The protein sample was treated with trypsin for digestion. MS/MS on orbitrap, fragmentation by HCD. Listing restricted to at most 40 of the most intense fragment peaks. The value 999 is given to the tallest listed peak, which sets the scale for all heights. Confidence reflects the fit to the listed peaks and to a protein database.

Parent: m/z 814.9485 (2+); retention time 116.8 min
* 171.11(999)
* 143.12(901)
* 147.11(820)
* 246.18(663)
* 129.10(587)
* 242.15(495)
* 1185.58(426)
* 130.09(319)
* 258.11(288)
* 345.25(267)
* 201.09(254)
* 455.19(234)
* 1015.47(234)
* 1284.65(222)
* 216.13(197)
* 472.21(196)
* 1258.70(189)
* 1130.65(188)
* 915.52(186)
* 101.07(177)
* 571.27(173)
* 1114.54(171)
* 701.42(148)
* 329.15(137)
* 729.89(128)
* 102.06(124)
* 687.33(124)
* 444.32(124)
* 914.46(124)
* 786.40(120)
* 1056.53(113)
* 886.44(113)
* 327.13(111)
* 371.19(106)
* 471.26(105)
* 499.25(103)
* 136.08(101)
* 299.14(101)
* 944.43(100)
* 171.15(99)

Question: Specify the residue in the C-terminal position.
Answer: Residue: lysine (K).

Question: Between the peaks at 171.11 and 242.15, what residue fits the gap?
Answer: The residue mass of alanine (A) is 71.04, which matches the gap of 71.04.

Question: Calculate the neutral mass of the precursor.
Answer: Taking the proton mass 1.00728 off the m/z and then multiplying by 2 gives 1627.882 Da.

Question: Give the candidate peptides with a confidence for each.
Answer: AVAEGASKVDGAEVVVK
Confidence in the match: secure, 99%
Competing matches: none

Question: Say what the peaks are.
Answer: 171.11 -> b2, 143.12 -> a2, 147.11 -> y1, 246.18 -> y2, 129.10 -> y1-H2O, 242.15 -> b3, 1185.58 -> b13, 130.09 -> y1-NH3, 258.11 -> AEG internal, 345.25 -> y3, 201.09 -> AE internal, 1284.65 -> b14, 216.13 -> SK internal, 1258.70 -> y13, 1130.65 -> y11, 915.52 -> y9, 701.42 -> y7, 329.15 -> AEGA internal, 729.89 -> y15^2+, 102.06 -> Imm-E, 444.32 -> y4, 1056.53 -> b12, 371.19 -> b4, 471.26 -> a6, 499.25 -> b6

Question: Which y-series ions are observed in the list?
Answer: y1, y2, y3, y4, y7, y9, y11, y13 and y15.

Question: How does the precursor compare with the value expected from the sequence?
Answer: The calculated value is m/z 814.9463, and the resulting error is +2.7 ppm.